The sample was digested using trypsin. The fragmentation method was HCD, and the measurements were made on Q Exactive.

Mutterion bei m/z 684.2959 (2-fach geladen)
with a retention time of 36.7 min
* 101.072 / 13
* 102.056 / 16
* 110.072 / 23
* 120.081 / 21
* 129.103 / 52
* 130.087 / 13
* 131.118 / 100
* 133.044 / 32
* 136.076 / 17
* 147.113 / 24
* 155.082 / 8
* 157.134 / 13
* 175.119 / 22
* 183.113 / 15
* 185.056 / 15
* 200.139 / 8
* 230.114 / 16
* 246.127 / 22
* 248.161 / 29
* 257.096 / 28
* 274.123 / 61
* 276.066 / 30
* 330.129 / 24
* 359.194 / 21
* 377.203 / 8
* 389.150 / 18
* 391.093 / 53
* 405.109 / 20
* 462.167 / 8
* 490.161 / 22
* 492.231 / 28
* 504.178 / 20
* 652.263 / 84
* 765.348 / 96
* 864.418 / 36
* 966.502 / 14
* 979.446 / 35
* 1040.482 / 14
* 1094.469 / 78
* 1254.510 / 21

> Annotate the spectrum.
[(147.113, "y1 +K"), (248.161, "y2 +T"), (377.203, "y3 +E"), (492.231, "y4 +D"), (652.263, "y5 +C[+57.0215]"), (765.348, "y6 +I"), (864.418, "y7 +V"), (979.446, "y8 +D"), (1094.469, "y9 +D"), (1254.510, "y10 +C[+57.0215]"), (274.123, "b2 +LC[+57.0215]"), (389.150, "b3 +D"), (504.178, "b4 +D"), (129.103, "y1-H2O"), (130.087, "y1-NH3"), (359.194, "y3-H2O"), (246.127, "a2"), (276.066, "C[+57.0215]D internal"), (330.129, "DDV internal"), (391.093, "C[+57.0215]DD internal"), (405.109, "C[+57.0215]DE internal"), (490.161, "C[+57.0215]DDV internal"), (102.056, "imm E"), (133.044, "imm C(cam)")]

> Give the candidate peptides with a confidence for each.
LC[+57.0215]DDVIC[+57.0215]DETK 0.99

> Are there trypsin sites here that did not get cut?
Missed sites: 0.

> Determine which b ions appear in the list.
b2, b3 and b4.